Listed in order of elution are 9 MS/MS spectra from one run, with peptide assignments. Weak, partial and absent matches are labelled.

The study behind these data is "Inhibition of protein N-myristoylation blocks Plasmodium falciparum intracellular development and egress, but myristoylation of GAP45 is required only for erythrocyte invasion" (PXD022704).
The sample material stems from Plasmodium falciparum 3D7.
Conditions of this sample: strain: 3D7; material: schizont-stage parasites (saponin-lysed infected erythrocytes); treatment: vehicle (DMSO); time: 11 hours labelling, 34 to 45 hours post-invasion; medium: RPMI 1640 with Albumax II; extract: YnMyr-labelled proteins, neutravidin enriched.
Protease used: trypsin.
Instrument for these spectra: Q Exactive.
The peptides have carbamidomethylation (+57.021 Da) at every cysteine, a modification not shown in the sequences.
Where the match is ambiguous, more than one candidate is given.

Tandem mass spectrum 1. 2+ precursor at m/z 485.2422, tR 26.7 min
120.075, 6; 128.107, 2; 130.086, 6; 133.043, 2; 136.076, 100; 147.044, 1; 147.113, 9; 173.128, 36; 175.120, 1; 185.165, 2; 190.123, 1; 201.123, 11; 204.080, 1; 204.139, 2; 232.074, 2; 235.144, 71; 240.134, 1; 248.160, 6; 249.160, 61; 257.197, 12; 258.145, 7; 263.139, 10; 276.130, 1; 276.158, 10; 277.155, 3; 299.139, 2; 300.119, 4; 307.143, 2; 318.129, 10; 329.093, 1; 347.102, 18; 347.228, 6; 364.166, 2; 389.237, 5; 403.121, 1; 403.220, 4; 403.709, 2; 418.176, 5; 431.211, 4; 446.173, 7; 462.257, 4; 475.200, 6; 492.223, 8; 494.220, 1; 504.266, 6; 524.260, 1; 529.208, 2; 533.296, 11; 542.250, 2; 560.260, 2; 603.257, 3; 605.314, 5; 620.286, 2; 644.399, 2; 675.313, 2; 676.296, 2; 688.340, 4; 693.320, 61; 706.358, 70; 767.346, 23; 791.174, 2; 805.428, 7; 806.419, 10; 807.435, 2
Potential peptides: {"YICADVTK": 0.90}
Assignments:
y1-NH3: 130.086
immonium C(cam): 133.043
immonium Y: 136.076
y1: 147.113
internal-CA-CO: 204.080
internal-CA: 232.074
y2: 248.160
a2: 249.160
y5-H2O++: 258.145
b2: 277.155
internal-CAD: 347.102
y3: 347.228
y7++: 403.709
internal-CADV: 446.173
y4: 462.257
y5: 533.296
y6-H2O: 675.313
y6-NH3: 676.296
y6: 693.320
y7: 806.419
Likely interfering peptide: SIFQQGCK/2 at m/z 484.24, with b2 201.123, y2 307.143, y3 364.166, y4 492.223, y5 620.286, y6 767.346

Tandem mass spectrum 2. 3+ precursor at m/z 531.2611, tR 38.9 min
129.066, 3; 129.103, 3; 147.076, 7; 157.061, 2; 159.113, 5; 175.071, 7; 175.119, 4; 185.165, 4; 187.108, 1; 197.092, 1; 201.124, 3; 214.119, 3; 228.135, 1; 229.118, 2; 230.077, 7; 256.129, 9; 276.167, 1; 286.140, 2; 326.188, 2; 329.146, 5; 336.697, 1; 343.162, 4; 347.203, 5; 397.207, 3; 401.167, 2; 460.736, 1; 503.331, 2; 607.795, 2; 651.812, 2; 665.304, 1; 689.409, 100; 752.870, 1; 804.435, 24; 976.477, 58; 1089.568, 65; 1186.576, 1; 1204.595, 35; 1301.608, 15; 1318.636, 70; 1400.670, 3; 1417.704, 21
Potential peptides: no confident match

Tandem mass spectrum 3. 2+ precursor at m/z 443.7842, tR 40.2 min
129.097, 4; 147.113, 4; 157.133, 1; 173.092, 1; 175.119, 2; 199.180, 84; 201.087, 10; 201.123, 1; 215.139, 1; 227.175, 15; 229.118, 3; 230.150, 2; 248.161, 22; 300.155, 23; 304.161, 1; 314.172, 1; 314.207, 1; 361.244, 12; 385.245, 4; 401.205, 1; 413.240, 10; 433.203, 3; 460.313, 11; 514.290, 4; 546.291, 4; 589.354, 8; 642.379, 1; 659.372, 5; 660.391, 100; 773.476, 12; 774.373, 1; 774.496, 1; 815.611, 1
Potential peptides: {"LIAEVITK": 0.99}
Assignments:
y1: 147.113
internal-AE-CO: 173.092
a2: 199.180
internal-AE: 201.087
internal-EV-CO: 201.123
internal-IT: 215.139
b2: 227.175
internal-EV: 229.118
y2-H2O: 230.150
y2: 248.161
internal-AEV: 300.155
internal-IAE: 314.172
internal-VIT: 314.207
y3: 361.244
internal-IAEV: 413.240
y4: 460.313
y5: 589.354
y6-H2O: 642.379
y6: 660.391
y7: 773.476

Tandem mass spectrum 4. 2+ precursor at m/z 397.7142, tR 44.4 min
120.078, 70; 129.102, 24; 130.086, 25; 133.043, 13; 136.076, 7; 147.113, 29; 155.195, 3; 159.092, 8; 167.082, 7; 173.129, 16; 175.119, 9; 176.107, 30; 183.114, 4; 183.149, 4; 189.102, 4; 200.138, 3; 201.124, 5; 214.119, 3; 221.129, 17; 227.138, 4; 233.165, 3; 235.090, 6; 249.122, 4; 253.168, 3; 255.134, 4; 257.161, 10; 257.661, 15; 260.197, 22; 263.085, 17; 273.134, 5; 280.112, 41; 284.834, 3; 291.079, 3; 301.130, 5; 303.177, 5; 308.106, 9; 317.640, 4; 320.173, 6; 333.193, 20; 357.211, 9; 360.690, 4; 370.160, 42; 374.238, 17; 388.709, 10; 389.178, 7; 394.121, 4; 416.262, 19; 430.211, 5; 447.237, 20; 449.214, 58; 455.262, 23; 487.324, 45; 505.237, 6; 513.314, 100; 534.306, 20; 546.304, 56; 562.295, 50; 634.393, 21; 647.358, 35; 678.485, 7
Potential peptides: unassigned

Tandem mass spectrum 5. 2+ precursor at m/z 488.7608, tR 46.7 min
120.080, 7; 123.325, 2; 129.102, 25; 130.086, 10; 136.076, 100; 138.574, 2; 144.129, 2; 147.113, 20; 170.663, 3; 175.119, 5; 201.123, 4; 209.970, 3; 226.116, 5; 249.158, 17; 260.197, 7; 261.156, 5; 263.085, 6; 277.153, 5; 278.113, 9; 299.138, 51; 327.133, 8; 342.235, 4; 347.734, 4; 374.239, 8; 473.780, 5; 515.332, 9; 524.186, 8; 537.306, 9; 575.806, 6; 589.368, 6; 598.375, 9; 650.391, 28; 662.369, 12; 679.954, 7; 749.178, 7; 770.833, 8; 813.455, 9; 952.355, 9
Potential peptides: {"YYLYLNK": 0.95}
Assignments:
y1-H2O: 129.102
y1-NH3: 130.086
immonium Y: 136.076
y1: 147.113
internal-YL-CO: 249.158
y2: 261.156
internal-YL: 277.153
a2: 299.138
b2: 327.133
y3: 374.239
y4: 537.306
y5: 650.391
y6: 813.455

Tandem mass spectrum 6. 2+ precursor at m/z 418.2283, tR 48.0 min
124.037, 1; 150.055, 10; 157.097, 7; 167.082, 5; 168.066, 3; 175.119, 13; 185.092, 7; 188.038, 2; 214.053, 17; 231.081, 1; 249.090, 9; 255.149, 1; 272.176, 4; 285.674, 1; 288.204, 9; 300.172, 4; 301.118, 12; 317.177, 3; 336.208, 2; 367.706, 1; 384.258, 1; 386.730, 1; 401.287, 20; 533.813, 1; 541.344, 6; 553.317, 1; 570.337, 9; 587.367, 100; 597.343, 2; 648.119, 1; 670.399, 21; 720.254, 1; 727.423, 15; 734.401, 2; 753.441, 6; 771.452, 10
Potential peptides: no peptide assigned

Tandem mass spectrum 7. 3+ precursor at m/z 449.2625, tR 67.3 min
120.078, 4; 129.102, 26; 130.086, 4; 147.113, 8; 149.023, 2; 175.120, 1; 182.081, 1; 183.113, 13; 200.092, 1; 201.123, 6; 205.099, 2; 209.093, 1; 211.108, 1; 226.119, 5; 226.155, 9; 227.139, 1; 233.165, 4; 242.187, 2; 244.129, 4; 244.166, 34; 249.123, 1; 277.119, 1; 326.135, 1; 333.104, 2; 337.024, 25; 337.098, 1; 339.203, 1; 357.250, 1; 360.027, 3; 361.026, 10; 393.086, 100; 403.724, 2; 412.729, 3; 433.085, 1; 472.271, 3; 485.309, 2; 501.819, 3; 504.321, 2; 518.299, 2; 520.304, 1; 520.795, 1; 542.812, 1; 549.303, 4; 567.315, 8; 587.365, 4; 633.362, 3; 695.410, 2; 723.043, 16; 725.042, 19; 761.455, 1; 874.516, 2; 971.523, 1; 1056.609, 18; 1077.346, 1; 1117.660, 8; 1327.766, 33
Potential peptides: {"EVDKLKEFIPK": 0.99}
Assignments:
immonium F: 120.078
y1-H2O: 129.102
y1-NH3: 130.086
y1: 147.113
a2: 201.123
b2-H2O: 211.108
y2-H2O: 226.155
y2-NH3: 227.139
y2: 244.166
b3-H2O: 326.135
y3: 357.250
b7-H2O++: 412.729
internal-DKLK: 485.309
y8++: 501.819
y4: 504.321
internal-LKEF: 518.299
b9-H2O++: 542.812
b5-H2O: 567.315
y5: 633.362
b6-H2O: 695.410
y6: 761.455
b8-H2O: 971.523
y9: 1117.660

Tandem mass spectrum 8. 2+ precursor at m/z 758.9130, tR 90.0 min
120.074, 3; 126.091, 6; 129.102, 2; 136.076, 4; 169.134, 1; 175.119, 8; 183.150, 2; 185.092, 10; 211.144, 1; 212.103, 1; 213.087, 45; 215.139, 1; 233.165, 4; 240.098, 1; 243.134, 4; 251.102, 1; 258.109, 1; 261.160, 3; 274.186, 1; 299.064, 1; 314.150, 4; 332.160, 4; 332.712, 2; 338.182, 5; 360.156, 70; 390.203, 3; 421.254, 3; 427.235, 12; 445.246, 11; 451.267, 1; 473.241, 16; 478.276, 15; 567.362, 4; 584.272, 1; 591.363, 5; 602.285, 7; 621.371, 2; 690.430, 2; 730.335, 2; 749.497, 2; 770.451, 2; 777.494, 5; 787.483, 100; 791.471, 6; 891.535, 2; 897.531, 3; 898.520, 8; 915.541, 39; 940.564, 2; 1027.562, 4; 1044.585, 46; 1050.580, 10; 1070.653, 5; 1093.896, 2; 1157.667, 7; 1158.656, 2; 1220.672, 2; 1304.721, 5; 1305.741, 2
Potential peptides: no peptide assigned

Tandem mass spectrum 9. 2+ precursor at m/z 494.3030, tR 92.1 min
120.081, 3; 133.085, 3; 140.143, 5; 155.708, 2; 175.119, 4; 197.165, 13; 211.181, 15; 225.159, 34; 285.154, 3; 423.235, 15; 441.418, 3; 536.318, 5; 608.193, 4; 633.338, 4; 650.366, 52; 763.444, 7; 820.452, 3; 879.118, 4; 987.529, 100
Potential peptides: no reliable match